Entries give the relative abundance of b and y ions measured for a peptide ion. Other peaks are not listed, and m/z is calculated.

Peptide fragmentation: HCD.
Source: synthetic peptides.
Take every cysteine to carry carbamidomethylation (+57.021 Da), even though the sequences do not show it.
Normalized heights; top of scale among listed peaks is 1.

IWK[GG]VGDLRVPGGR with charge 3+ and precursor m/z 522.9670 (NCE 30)
175.119 [0.030] (y1)
300.171 [0.070] (b2)
377.738 [0.660] (y7²⁺)
386.215 [0.030] (y4)
435.251 [0.010] (y8²⁺)
463.762 [0.130] (y9²⁺)
485.283 [0.210] (y5)
513.296 [0.420] (y10²⁺)
542.309 [0.080] (b3)
634.365 [1.000] (y11²⁺)
641.377 [0.020] (b4)
727.405 [0.520] (y12²⁺)
754.468 [0.030] (y7)
813.425 [0.040] (b6)

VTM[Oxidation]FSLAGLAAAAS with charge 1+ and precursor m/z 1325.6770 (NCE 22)
495.227 [0.020] (b4)
560.304 [0.040] (y7)
582.259 [0.020] (b5)
631.341 [0.140] (y8)
695.343 [0.080] (b6)
744.425 [0.030] (y9)
766.380 [0.280] (b7)
823.402 [0.200] (b8)
831.457 [0.040] (y10)
936.486 [0.640] (b9)
978.525 [0.010] (y11)
1007.523 [0.910] (b10)
1078.560 [0.850] (b11)
1125.561 [0.010] (y12)
1149.597 [1.000] (b12)
1220.634 [0.820] (b13)

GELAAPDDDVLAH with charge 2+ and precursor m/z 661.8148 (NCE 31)
156.077 [0.230] (y1)
187.071 [0.350] (b2)
227.114 [0.140] (y2)
300.155 [0.600] (b3)
340.198 [0.190] (y3)
371.193 [0.320] (b4)
439.266 [0.060] (y4)
441.204 [0.320] (y8²⁺)
442.230 [0.140] (b5)
476.722 [0.110] (y9²⁺)
554.293 [0.050] (y5)
669.320 [0.060] (y6)
784.347 [0.060] (y7)
881.400 [1.000] (y8)
952.437 [0.320] (y9)
1023.474 [0.180] (y10)
1136.558 [0.020] (y11)

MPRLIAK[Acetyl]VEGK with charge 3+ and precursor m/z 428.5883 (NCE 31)
147.113 [0.170] (y1)
204.134 [0.330] (y2)
249.646 [0.010] (b4²⁺)
301.679 [0.020] (y5²⁺)
333.177 [0.160] (y3)
337.198 [0.010] (y6²⁺)
385.202 [0.060] (b3)
432.245 [0.200] (y4)
498.286 [0.120] (b4)
528.332 [0.050] (y9²⁺)
576.859 [1.000] (y10²⁺)
602.351 [0.120] (y5)
611.370 [0.070] (b5)
673.388 [0.140] (y6)
682.407 [0.070] (b6)
786.472 [0.010] (y7)
852.512 [0.050] (b7)
899.556 [0.020] (y8)
951.581 [0.010] (b8)

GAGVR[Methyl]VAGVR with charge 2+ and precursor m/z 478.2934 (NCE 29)
129.066 [0.150] (b2)
175.119 [1.000] (y1)
186.087 [0.140] (b3)
285.156 [0.120] (b4)
331.209 [0.120] (y3)
385.753 [0.030] (y7²⁺)
391.238 [0.020] (b9²⁺)
402.246 [0.200] (y4)
414.264 [0.030] (y8²⁺)
455.272 [0.110] (b5)
501.314 [0.510] (y5)
554.341 [0.040] (b6)
625.378 [0.110] (b7)
682.399 [0.330] (b8)
781.468 [0.830] (b9)

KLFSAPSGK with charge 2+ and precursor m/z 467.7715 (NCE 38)
147.113 [0.060] (y1)
204.134 [0.190] (y2)
242.186 [0.050] (b2)
291.166 [0.180] (y3)
388.219 [1.000] (y4)
459.256 [0.190] (y5)
546.288 [0.170] (y6)
547.324 [0.050] (b5)
693.357 [0.290] (y7)
806.441 [0.100] (y8)

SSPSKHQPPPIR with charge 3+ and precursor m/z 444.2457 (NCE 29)
175.071 [0.210] (b2)
175.119 [0.100] (y1)
241.658 [0.040] (y4²⁺)
290.184 [0.240] (y5²⁺)
385.256 [0.080] (y3)
422.743 [0.100] (y7²⁺)
482.309 [0.270] (y4)
486.791 [0.030] (y8²⁺)
530.307 [0.140] (y9²⁺)
578.833 [0.500] (y10²⁺)
579.361 [1.000] (y5)
707.420 [0.120] (y6)
752.369 [0.040] (b7)
844.479 [0.110] (y7)

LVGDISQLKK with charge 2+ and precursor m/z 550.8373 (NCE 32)
147.113 [0.060] (y1)
213.160 [0.240] (b2)
270.181 [0.020] (b3)
275.208 [0.050] (y2)
358.737 [0.020] (y6²⁺)
385.208 [0.040] (b4)
388.292 [0.040] (y3)
416.250 [0.020] (y7²⁺)
444.761 [0.150] (y8²⁺)
494.295 [0.160] (y9²⁺)
516.350 [0.020] (y4)
603.382 [0.130] (y5)
716.466 [0.130] (y6)
831.493 [0.060] (y7)
888.515 [1.000] (y8)
987.583 [0.120] (y9)

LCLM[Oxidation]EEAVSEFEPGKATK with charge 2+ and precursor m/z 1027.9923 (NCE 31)
147.113 [0.090] (y1)
248.160 [0.050] (y2)
274.122 [0.370] (b2)
319.198 [0.140] (y3)
387.206 [0.200] (b3)
504.314 [0.060] (y5)
534.241 [0.070] (b4)
601.367 [1.000] (y6)
730.409 [0.100] (y7)
792.327 [0.100] (b6)
834.893 [0.100] (y15²⁺)
863.364 [0.140] (b7)
877.478 [0.200] (y8)
891.435 [0.090] (y16²⁺)
954.940 [0.050] (b17²⁺)
962.432 [0.110] (b8)
971.450 [0.150] (y17²⁺)
1006.520 [0.160] (y9)
1093.552 [0.620] (y10)
1192.621 [0.310] (y11)
1263.658 [0.360] (y12)
1392.701 [0.170] (y13)
1454.618 [0.060] (b12)
1521.743 [0.220] (y14)
1668.779 [0.060] (y15)
1781.863 [0.060] (y16)